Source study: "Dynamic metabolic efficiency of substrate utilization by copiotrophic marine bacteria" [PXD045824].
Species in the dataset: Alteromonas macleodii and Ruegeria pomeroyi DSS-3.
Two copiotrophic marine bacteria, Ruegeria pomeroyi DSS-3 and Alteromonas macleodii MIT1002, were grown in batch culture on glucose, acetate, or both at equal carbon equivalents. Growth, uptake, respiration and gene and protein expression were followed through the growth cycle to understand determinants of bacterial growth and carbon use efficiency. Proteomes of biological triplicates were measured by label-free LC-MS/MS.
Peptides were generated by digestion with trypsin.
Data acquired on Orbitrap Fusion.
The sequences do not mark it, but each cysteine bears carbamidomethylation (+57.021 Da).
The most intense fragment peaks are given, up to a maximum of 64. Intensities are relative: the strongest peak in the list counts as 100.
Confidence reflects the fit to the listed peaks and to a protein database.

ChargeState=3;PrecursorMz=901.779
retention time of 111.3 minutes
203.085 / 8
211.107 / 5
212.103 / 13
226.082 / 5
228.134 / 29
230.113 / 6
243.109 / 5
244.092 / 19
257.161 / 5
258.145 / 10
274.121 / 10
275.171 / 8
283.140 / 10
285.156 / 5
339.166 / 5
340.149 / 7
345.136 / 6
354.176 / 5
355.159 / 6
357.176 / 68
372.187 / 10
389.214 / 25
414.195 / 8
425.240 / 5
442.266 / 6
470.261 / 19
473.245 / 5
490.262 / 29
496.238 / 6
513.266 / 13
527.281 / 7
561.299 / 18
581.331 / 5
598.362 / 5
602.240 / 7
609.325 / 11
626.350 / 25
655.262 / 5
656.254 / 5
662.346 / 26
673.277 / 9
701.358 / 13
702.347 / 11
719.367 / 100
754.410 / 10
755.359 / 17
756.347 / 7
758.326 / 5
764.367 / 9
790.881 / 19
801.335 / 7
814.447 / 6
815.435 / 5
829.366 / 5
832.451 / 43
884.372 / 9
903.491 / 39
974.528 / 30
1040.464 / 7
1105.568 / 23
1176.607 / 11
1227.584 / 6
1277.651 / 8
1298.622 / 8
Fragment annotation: y2 = 275.171 | y3 = 389.214 | y4 = 490.262 | y5 = 561.299 | y6 = 662.346 | y7 = 719.367 | y8 = 832.451 | y9 = 903.491 | y10 = 974.528 | y11 = 1105.568 | y12 = 1176.607 | y13 = 1277.651 | b2 = 228.134 | b3 = 357.176 | b4 = 470.261 | b5 = 527.281 | b6 = 626.350 | b7 = 754.410 | b11 = 1227.584 | b12 = 1298.622 | y2-H2O = 257.161 | y2-NH3 = 258.145 | y3-NH3 = 372.187 | y7-H2O = 701.358 | y7-NH3 = 702.347 | y8-H2O = 814.447 | b2-NH3 = 211.107 | b3-H2O = 339.166 | b3-NH3 = 340.149 | b6-NH3 = 609.325 | a4 = 442.266 | internal AM = 203.085 | internal QT-H2O = 212.103 | internal NE-H2O = 226.082 | internal QT = 230.113 | internal NQ = 243.109 | internal NE = 244.092 | internal AMA = 274.121 | internal GVQ = 285.156 | internal NEIG = 414.195
Possible peptides:
1. INEIGVQTDQEAQTAMAAIGTATNQK (0.99)
Modified residues: none | Share of listed intensity explained: 79% | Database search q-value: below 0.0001 | From protein: Uncharacterized protein (SPO3325, Q5LN87) | Species: Ruegeria pomeroyi | Residues whose order the peaks leave open: I1-N2, T8-E11, Q25-K26